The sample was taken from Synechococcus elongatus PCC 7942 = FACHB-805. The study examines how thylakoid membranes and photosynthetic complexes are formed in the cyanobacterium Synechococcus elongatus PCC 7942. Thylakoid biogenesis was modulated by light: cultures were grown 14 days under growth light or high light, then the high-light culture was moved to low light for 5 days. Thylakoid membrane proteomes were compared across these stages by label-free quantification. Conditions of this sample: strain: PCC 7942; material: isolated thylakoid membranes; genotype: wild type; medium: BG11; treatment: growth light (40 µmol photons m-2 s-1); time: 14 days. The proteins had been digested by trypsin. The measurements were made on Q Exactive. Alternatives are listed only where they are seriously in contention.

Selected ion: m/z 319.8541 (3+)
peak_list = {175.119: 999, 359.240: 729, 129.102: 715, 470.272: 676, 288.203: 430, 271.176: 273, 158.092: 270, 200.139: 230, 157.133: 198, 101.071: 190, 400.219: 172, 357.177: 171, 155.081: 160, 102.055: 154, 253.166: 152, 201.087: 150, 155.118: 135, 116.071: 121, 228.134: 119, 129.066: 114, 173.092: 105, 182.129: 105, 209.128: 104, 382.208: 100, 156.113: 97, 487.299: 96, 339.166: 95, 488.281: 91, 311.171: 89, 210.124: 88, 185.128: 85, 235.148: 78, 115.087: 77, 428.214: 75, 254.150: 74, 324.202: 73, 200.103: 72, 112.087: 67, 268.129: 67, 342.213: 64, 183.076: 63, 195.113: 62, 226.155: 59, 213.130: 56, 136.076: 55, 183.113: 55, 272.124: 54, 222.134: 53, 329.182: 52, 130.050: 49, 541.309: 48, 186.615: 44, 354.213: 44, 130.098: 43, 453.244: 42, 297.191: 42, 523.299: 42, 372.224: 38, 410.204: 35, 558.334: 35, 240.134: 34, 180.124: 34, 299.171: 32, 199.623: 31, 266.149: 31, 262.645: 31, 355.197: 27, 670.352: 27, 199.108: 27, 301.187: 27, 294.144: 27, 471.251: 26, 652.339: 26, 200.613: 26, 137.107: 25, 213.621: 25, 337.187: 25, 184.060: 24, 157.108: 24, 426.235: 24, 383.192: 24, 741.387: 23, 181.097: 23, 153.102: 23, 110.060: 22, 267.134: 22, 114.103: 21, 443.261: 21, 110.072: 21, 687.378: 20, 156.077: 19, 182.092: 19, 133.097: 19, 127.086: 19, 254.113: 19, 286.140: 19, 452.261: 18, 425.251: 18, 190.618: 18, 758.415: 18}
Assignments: y1 +R (175.119) | y2 +L (288.203) | y3 +A (359.240) | y3^2+ (180.124) | y4 +Q (487.299) | y5 +A (558.334) | y6 +E (687.378) | y7 +A (758.415) | b2 +AK (200.139) | b3 +A (271.176) | b4 +E (400.219) | b4^2+ (200.613) | b5 +A (471.251) | b7 +QA (670.352) | y1-18 (157.108) | y1-17 (158.092) | y3-17 (342.213) | y4-17 (470.272) | y5-17 (541.309) | y7-17 (741.387) | b2-18 (182.129) | b2-17 (183.113) | b3-18 (253.166) | b3-17 (254.150) | b3-18^2+ (127.086) | b4-18 (382.208) | b4-17 (383.192) | b5-18 (453.244) | b7-18 (652.339) | a4 (372.224) | a5 (443.261) | AL-28 internal (157.133) | AE-28 internal (173.092) | AE-18 internal (183.076) | AL internal (185.128) | AQ internal (200.103) | AE internal (201.087) | AEA-18 internal (254.113) | AEA internal (272.124) | KAE-18 internal (311.171) | KAE internal (329.182) | Q immonium (101.071) | E immonium (102.055) | R-17 immonium (112.087)
Hits:
1. AKAEAQALR (0.98)
Modified residues: none
Molecular formula: C40H72N14O13
Mass error: +0.1 ppm
Backbone bonds with an ion: 7 of 8
From protein: Membrane protein of uknown function UCP014873 (Synpcc7942_0096, Q31S41)
Location: 163-171
Species: Synechococcus elongatus
Order taken from the database: A1-K2